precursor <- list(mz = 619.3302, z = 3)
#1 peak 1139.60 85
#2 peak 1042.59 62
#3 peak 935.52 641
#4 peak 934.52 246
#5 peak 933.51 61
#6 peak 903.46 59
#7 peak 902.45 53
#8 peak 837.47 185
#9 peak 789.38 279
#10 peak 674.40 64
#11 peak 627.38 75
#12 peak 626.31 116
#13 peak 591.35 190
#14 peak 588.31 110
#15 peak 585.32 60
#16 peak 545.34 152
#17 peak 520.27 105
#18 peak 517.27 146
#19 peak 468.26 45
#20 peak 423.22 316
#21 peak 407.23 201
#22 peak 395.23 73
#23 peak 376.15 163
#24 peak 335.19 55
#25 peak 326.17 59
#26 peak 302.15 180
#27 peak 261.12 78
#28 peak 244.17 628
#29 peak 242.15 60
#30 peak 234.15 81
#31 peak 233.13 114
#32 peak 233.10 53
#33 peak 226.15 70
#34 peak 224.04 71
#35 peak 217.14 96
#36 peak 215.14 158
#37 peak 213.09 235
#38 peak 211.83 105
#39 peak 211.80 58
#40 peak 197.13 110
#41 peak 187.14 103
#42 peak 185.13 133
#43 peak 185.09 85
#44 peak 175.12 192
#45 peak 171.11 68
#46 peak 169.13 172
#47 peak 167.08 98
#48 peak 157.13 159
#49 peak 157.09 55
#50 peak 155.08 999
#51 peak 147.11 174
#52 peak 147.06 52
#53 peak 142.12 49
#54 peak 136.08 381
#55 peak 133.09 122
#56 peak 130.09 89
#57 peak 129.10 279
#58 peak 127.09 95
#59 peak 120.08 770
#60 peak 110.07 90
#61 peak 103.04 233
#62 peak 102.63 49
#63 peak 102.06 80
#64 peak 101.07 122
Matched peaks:
  120.08 imm F
  136.08 imm Y
  129.10 y1-H2O
  789.38 y7
  147.11 y1
  215.14 b2
  101.07 imm Q
  626.31 y6
  197.13 b2-H2O
  187.14 a2
  130.09 y1-NH3
  234.15 y2
  102.06 imm E
  585.32 b6
  242.15 int(GLA)
  326.17 b3-H2O
  335.19 y3
Call: ITEGLALQQIYSGFTSK
Confidence in the match: near certain, 99%
Chemical formula: C84H134N20O27; Calculated mass: 1854.9727 Da; Share of listed intensity explained: 29%; Bond coverage: 7 of 16; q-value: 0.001; Protein: Polyisoprenyl-teichoic acid--peptidoglycan teichoic acid transferase TagV (tagV, P96499); Protein positions: 272-288; Species: Bacillus subtilis

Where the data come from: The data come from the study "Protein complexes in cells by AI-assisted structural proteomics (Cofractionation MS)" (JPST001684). Species of origin: Bacillus subtilis subsp. subtilis str. 168. Conditions of this sample: strain: 168. Peptides were produced with trypsin as the protease. Instrument = Q Exactive.